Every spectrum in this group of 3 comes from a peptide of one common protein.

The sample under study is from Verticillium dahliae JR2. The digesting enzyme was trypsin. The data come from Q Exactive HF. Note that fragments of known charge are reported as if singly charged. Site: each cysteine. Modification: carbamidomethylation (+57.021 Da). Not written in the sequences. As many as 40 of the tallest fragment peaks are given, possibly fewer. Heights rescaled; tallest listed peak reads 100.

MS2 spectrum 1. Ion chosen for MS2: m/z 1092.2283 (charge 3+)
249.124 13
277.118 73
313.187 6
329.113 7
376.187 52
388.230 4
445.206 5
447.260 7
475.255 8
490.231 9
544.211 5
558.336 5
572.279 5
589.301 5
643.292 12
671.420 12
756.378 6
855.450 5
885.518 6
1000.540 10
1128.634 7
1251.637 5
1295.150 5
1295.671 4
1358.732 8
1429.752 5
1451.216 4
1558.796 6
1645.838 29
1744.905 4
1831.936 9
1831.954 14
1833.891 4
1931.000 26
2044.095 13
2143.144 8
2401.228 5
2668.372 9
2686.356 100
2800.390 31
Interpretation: FEVVNPSTEEVIVSVSEATEKDVDIAVAAAR
Conf.: 0.99
Ions assigned: a2 = 249.124, b2 = 277.118, int. VVN = 313.187, b3 = 376.187, y4 = 388.230, a4 = 447.260, b4 = 475.255, y6 = 558.336, b5-NH3 = 572.279, b5 = 589.301, int. PSTEEV = 643.292, y7 = 671.420, y9 = 885.518, y10 = 1000.540, y11 = 1128.634, y24++ = 1251.637, y25++ = 1295.150, y13 = 1358.732, y14 = 1429.752, y15 = 1558.796, y16 = 1645.838, y17 = 1744.905, y18 = 1831.936, y19 = 1931.000, y20 = 2044.095, y21 = 2143.144, y23 = 2401.228, y26-H2O = 2668.372, y26 = 2686.356, y27 = 2800.390

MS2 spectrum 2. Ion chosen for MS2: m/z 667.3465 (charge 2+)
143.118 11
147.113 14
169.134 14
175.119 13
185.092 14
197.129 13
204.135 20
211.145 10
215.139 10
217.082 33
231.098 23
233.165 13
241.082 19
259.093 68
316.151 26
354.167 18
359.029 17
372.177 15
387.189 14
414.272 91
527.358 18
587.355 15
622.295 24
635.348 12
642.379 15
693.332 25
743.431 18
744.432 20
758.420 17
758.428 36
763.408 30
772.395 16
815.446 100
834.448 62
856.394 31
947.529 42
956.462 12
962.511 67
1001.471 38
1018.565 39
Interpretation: EEIFGPVCAIAK
Conf.: 0.99
Ions assigned: y1 = 147.113, a2 = 231.098, b2-H2O = 241.082, b2 = 259.093, b3-H2O = 354.167, b3 = 372.177, y7 = 758.420, b7 = 772.395, y8 = 815.446, y9 = 962.511

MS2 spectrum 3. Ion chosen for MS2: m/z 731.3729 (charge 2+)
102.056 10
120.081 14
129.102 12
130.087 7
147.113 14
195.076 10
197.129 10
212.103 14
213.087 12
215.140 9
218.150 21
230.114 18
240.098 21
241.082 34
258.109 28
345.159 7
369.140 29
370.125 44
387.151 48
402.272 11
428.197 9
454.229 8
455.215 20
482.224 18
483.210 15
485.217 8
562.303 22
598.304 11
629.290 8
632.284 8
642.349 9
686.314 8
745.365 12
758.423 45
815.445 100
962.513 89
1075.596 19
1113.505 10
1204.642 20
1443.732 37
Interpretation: QEEIFGPVCAIAK
Conf.: 0.99
Ions assigned: imm E = 102.056, imm F = 120.081, y1-H2O = 129.102, y1-NH3 = 130.087, y1 = 147.113, int. PV = 197.129, y2 = 218.150, a2 = 230.114, b2-H2O = 240.098, b2-NH3 = 241.082, b2 = 258.109, int. CAI = 345.159, b3-H2O = 369.140, b3-NH3 = 370.125, b3 = 387.151, y4 = 402.272, int. PVCA = 428.197, b4-H2O = 482.224, b4-NH3 = 483.210, y5 = 562.303, b5-H2O = 629.290, b6-H2O = 686.314, y7 = 758.423, y8 = 815.445, y9 = 962.513, y10 = 1075.596, b10-H2O = 1113.505, y11 = 1204.642

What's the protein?
Aldehyde dehydrogenase (BJF96_g7982, A0A2J8BVM0).

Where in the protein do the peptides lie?
FEVVNPSTEEVIVSVSEATEKDVDIAVAAAR (36-66), QEEIFGPVCAIAK (393-405), EEIFGPVCAIAK (394-405).

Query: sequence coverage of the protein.
Of 496 residues, they cover 44 (9%).